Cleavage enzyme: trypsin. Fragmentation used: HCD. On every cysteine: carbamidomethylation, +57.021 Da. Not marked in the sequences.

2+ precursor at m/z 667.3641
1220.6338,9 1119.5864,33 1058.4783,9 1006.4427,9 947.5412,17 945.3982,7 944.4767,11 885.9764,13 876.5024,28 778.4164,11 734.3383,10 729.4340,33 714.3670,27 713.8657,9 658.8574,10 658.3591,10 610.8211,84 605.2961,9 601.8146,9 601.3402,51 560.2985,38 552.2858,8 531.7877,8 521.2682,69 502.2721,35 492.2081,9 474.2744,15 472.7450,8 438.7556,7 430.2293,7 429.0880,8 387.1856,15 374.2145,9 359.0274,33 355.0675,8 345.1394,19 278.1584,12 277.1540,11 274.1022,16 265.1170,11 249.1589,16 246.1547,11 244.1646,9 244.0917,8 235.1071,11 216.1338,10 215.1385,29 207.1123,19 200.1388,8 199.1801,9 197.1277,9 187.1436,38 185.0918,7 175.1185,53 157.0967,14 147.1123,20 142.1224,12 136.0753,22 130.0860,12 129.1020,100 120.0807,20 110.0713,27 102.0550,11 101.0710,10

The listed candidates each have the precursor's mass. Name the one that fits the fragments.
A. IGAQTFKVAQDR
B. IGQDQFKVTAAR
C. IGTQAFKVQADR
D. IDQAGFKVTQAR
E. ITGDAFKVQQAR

(E)

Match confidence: very high
Annotated peaks: 101.07 is imm Q, 120.08 is imm F, 175.12 is y1, 187.14 is a2, 197.13 is b2-H2O, 215.14 is b2, 244.09 is internal-GDA, 244.16 is a3, 246.15 is y2, 274.10 is internal-TGD, 345.14 is internal-TGDA, 374.21 is y3, 387.19 is b4, 438.76 is y7++, 474.27 is y8++, 502.27 is y4, 531.79 is y9++, 560.30 is y10++, 601.34 is y5, 601.81 is y11-H2O++, 605.30 is b6, 610.82 is y11++, 658.36 is parent-H2O++, 658.86 is parent-H2O++ isotope, 729.43 is y6, 876.50 is y7, 947.54 is y8, 1119.59 is y10, 1220.63 is y11